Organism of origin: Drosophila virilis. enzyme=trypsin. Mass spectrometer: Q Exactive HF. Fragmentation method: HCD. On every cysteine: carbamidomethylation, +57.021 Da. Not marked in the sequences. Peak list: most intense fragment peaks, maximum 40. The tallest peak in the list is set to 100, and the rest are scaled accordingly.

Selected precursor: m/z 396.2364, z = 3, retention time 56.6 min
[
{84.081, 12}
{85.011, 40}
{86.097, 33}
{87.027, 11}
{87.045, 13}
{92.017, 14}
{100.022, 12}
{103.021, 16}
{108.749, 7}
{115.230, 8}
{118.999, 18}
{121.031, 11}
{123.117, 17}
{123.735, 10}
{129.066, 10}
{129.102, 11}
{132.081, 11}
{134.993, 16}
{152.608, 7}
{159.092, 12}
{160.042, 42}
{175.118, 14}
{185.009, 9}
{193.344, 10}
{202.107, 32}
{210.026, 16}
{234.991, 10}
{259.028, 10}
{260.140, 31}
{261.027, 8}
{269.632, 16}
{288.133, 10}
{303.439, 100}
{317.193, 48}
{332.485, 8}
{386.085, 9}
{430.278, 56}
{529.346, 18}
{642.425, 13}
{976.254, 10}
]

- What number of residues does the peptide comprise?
  10 residues in total.

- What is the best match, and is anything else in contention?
  TWEKLVLAAR
Estimated confidence: confident
Other contenders: none

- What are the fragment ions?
  175.118 y1; 317.193 y3; 430.278 y4; 529.346 y5; 642.425 y6; 288.133 b2; 260.140 a2; 84.081 imm K-NH3; 86.097 imm L/I; 159.092 imm W

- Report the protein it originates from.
  Small ribosomal subunit protein uS2 (sta, B4MB32), residues 54 to 63.